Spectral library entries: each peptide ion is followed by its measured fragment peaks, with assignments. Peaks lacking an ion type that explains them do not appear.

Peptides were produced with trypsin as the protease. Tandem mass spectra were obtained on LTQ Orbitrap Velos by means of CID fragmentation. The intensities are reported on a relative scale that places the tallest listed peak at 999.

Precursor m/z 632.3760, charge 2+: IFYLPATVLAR
1018.594/15 (b9);1003.593/393 (y9);905.510/14 (b8);840.529/124 (y8);806.442/13 (b7);727.445/999 (y7);
575.835/18 (y10(2+));559.352/16 (y5);537.307/508 (b4);509.312/171 (a4);502.301/30 (y9(2+));458.307/21 (y4);
424.223/293 (b3);364.227/17 (y7(2+));359.240/26 (y3);261.159/114 (b2);246.155/11 (y2);233.165/104 (a2)
Match confidence: good

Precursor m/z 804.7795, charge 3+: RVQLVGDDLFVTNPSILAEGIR
1457.764/61 (b13);1242.689/65 (b11);1170.649/163 (y11);1143.619/107 (b10);1119.619/121 (b21(2+));1069.605/215 (y10);
1035.057/141 (b19(2+) isotope);1034.557/99 (b19(2+));996.550/85 (b9);970.037/68 (b18(2+));955.556/999 (y9);937.544/64 (y9-H2O);
934.518/170 (b17(2+));926.008/66 (b17-NH3(2+));877.976/99 (b16(2+));869.470/100 (b16-NH3(2+));868.970/65 (b16-H2O(2+));858.506/59 (y8);
812.921/79 (b15-NH3(2+));771.471/108 (y7);729.390/480 (b13(2+));720.386/492 (b13-H2O(2+));672.369/305 (b12(2+));663.364/175 (b12-H2O(2+));
658.388/247 (y6);621.846/408 (b11(2+));585.825/90 (y11(2+));572.311/168 (b10(2+));545.305/252 (y5);535.303/62 (y10(2+));
478.282/281 (y9(2+));474.267/113 (y4);345.224/89 (y3)
Match confidence: firm